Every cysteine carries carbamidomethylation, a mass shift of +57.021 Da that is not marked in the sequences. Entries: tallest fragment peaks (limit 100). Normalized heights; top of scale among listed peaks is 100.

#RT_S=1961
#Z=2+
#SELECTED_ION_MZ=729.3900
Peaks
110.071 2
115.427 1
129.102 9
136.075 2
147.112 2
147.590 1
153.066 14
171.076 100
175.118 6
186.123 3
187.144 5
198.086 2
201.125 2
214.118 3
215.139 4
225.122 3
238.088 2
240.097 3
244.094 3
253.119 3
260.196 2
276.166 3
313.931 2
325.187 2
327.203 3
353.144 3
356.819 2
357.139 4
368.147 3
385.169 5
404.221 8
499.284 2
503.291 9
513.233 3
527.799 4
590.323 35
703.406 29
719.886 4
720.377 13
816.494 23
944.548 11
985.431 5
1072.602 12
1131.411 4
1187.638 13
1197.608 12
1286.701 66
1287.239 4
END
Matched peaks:
| m/z | ion |
|---|---|
| 1286.701 | y11 |
| 590.323 | y5 |
| 703.406 | y6 |
| 816.494 | y7 |
| 720.377 | p-H2O(2+) |
| 1187.638 | y10 |
| 1072.602 | y9 |
| 944.548 | y8 |
| 503.291 | y4 |
| 404.221 | y3 |
| 175.118 | y1 |
| 527.799 | y9-H2O(2+) |
| 244.094 | int(DQ) |
| 368.147 | b3-H2O |
| 276.166 | y2 |
| 253.119 | b2-H2O |
Proposed sequence: (ac)-EVDQQLLSVQTR (0.90)
Formula: C61H104N18O23; Theoretical neutral mass: 1456.7522 Da; Explained intensity: 53%; Backbone bonds with an ion: 11 of 11; Protein: Tubulin beta-1 chain (TUBB1, Q9H4B7); Position in protein: 325-336; Protein's organism: Homo sapiens; Measured neutral mass: 1456.765 Da; Stretches of unproven order: none

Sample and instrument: Organism of origin: Homo sapiens. Protein cleavage by trypsin. Precursor fragmentation: HCD.